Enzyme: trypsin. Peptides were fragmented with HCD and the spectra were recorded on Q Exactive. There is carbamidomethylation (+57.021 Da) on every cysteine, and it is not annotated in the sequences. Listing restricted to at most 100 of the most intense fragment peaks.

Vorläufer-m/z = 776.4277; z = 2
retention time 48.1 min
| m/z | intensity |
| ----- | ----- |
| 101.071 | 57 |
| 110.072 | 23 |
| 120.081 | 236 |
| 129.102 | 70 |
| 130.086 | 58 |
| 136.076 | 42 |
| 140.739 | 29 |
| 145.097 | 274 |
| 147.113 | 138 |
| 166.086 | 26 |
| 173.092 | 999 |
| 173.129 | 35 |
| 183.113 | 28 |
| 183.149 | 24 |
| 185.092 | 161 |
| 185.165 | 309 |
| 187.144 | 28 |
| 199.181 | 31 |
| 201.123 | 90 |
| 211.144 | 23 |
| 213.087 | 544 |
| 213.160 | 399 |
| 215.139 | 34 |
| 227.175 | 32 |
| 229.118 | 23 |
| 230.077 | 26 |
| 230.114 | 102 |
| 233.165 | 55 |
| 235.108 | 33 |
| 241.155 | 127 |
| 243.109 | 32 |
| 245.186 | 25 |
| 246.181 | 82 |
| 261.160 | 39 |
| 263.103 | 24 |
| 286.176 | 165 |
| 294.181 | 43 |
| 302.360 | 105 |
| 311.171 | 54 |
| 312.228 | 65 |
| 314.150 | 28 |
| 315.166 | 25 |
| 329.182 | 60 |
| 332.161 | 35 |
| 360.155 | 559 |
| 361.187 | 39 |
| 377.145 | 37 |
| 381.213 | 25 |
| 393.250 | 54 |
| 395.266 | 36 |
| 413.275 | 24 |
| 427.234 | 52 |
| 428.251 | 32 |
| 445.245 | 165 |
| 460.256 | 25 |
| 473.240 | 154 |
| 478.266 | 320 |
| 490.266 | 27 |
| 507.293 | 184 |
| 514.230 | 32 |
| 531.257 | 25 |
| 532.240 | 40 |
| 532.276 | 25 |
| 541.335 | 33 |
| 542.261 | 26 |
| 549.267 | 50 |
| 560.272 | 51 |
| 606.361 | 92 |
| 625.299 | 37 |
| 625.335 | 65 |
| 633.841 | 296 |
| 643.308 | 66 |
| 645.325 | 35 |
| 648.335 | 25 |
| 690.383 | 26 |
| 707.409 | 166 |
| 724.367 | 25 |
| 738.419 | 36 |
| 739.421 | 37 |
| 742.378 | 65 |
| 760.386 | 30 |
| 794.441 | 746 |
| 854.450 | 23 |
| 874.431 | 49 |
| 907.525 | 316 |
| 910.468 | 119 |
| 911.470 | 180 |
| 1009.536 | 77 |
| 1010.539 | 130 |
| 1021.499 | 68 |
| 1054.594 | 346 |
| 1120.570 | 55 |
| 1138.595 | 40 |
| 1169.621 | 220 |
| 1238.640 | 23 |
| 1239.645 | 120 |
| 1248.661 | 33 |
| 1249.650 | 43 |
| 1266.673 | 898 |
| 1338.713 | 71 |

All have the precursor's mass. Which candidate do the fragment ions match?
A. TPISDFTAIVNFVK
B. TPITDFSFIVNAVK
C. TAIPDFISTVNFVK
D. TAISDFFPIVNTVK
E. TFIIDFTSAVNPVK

C = TAIPDFISTVNFVK. b and y ion matches: 5 for A, 2 for B, 16 for C, 7 for D and 2 for E.

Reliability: 99%
Peak annotations:
- y1, 147.113
- y2, 246.181
- y3, 393.250
- y4, 507.293
- y5, 606.361
- y6, 707.409
- y7, 794.441
- y8, 907.525
- y9, 1054.594
- y10, 1169.621
- y11, 1266.673
- y11++, 633.841
- y12++, 690.383
- b2, 173.092
- b3, 286.176
- b6, 645.325
- y1-H2O, 129.102
- y1-NH3, 130.086
- y4-NH3, 490.266
- y11-H2O, 1248.661
- y11-NH3, 1249.650
- a2, 145.097
- internal IS-CO, 173.129
- internal IS-H2O, 183.113
- internal IP-CO, 183.149
- internal PD-CO, 185.092
- internal IS, 201.123
- internal IP, 211.144
- internal PD, 213.087
- internal FI-CO, 233.165
- internal DF-CO, 235.108
- internal FI, 261.160
- internal DF, 263.103
- internal TVN, 315.166
- internal PDF, 360.155
- internal VNF, 361.187
- internal VNFV, 460.256
- internal IPDF, 473.240
- internal PDFIS, 560.272
- immonium F, 120.081